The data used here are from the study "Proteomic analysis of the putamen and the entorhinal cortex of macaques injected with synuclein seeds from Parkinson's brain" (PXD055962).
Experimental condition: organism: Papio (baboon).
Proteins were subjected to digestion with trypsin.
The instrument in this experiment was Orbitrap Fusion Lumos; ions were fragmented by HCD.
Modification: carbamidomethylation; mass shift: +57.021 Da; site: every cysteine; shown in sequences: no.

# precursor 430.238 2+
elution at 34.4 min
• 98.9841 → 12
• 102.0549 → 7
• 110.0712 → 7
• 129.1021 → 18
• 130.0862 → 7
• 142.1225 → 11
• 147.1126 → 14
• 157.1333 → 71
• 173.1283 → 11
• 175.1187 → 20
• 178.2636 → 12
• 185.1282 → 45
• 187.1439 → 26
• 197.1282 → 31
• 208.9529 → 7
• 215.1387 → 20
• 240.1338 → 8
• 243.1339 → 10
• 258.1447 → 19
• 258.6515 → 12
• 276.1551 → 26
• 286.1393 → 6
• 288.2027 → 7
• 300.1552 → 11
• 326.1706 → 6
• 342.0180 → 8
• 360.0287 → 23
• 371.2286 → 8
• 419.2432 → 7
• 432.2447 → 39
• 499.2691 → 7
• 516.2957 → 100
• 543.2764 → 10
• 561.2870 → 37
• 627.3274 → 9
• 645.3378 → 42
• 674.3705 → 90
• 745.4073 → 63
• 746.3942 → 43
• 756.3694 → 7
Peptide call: LTEPMIR
Match confidence: 0.99
Alternative assignments: none
Mods: none; Molecular formula: C37H66N10O11S; Share of listed intensity explained: 32%; Backbone bonds with an ion: 5 of 6; From protein: NADH-ubiquinone oxidoreductase 75 kDa subunit, mitochondrial (NDUFS1, A0A2I3LY04); Residues whose order the peaks leave open: L1-T2
Assignments: 175.1187: y1, 288.2027: y2, 419.2432: y3, 516.2957: y4, 258.6515: y4^2+, 645.3378: y5, 215.1387: b2, 499.2691: y4-17, 627.3274: y5-18, 197.1282: b2-18, 326.1706: b3-18, 187.1439: a2, 102.0549: Imm-E
Likely co-fragmented peptide: LALEGVEK (2+, m/z 429.75): 147.1126: y1, 185.1282: b2, 276.1551: y2, 432.2447: y4, 561.2870: y5, 674.3705: y6, 745.4073: y7